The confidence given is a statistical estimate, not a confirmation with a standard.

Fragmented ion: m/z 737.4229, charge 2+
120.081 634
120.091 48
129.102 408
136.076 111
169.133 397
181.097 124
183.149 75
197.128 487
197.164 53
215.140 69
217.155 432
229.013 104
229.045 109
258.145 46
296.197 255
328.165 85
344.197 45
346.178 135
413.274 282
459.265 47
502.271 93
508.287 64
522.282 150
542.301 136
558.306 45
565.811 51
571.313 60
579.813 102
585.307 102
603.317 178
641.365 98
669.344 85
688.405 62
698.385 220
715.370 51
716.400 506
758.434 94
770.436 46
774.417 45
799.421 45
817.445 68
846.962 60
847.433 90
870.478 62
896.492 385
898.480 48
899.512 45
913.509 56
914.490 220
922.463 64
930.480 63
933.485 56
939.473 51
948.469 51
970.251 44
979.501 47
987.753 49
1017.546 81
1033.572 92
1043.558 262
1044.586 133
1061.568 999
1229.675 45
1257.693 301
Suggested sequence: KEMLTLPTFPVVV [high]
Modified residues: none | Elemental formula: C70H116N14O18S | Theoretical neutral mass: 1472.8313 Da | Precursor mass error: -0.0 ppm | Bond coverage: 8 of 12 | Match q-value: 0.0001 | Source protein: Synapsin-2 (SYN2, Q92777)
Labelled peaks:
| m/z | ion |
|---|---|
| 217.155 | y2 +VV |
| 413.274 | y4 +PV |
| 758.434 | y7 +PTF |
| 258.145 | b2 +KE |
| 502.271 | b4 +ML |
| 603.317 | b5 +T |
| 716.400 | b6 +L |
| 914.490 | b8 +PT |
| 1061.568 | b9 +F |
| 579.813 | b10²⁺ +P |
| 1257.693 | b11 +V |
| 585.307 | b5-H2O |
| 698.385 | b6-H2O |
| 896.492 | b8-H2O |
| 1043.558 | b9-H2O |
| 522.282 | b9-H2O²⁺ |
| 688.405 | a6 |
| 1033.572 | a9 |
| 169.133 | int. PV-CO |
| 197.128 | int. PV |
| 215.140 | int. LT |
| 296.197 | int. PVV |
| 344.197 | int. FPV |
| 346.178 | int. MLT |
| 459.265 | int. MLTL |
| 641.365 | int. PTFPVV |
| 120.081 | imm F |

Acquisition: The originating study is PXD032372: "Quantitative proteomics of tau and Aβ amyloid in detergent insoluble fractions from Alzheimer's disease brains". The origin of the sample is Homo sapiens. Conditions of this sample: material: frontal cortex; clinical group: Alzheimer's disease. Proteins were subjected to digestion with Lys-N. Instrument and fragmentation method: Orbitrap Eclipse, HCD.